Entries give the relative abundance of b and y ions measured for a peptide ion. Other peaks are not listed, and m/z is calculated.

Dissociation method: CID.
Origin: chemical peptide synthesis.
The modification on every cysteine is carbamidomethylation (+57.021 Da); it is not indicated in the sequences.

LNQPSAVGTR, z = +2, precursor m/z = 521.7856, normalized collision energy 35
175.119:1 y1
228.134:13 b2
252.150:1 y5++
276.167:2 y2
333.188:23 y3
344.193:2 y7++
356.193:31 b3
408.222:19 y8++
432.257:9 y4
453.246:1 b4
465.244:6 y9++
503.294:3 y5
540.278:1 b5
590.326:6 y6
611.315:2 b6
687.378:100 y7
710.383:6 b7
767.405:1 b8
815.437:21 y8
868.452:1 b9
929.480:1 y9

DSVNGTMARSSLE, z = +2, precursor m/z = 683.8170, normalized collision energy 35
203.066:1 b2
261.145:13 y2
302.135:3 b3
348.177:3 y3
397.197:2 y7++
416.178:6 b4
435.209:12 y4
447.721:1 y8++
466.716:4 b9++
473.199:6 b5
476.232:4 y9++
510.232:6 b10++
533.253:9 y10++
553.748:23 b11++
574.247:14 b6
582.788:21 y11++
591.310:32 y5
610.290:100 b12++
626.304:67 y12++
662.347:65 y6
705.287:6 b7
776.324:9 b8
793.387:30 y7
894.435:12 y8
932.425:27 b9
951.456:33 y9
1019.457:14 b10
1065.499:25 y10
1106.490:28 b11
1164.568:1 y11
1219.574:14 b12

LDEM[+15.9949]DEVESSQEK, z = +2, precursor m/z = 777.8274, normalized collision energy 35
229.118:8 b2
276.155:17 y2
354.164:9 y6++
404.214:30 y3
468.219:7 y8++
491.246:68 y4
525.733:26 y9++
578.278:100 y5
599.251:4 y10++
620.223:45 b5
663.772:15 y11++
707.321:65 y6
721.285:14 y12++
749.266:64 b6
806.389:53 y7
848.334:65 b7
935.432:37 y8
977.377:73 b8
1050.459:42 y9
1064.409:28 b9
1151.441:23 b10
1197.494:15 y10
1279.500:11 b11
1408.542:75 b12

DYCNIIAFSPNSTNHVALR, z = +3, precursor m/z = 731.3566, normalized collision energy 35
279.098:1 b2
288.203:6 y2
298.187:1 y5++
355.209:1 y6++
359.240:2 y3
439.128:3 b3
449.249:5 y8++
458.309:1 y4
506.270:1 y9++
553.171:3 b4
554.797:10 y10++
595.367:2 y5
598.313:32 y11++
666.255:35 b5
671.847:34 y12++
707.365:51 y13++
709.410:10 y6
763.907:100 y14++
779.339:9 b6
810.458:1 y7
820.449:7 y15++
850.376:7 b7
867.881:1 b15++
877.471:19 y16++
897.490:1 y8
917.415:1 b16++
957.486:18 y17++
997.445:8 b8
1009.475:2 b18++
1011.533:1 y9
1084.477:3 b9
1108.586:1 y10
1342.686:1 y12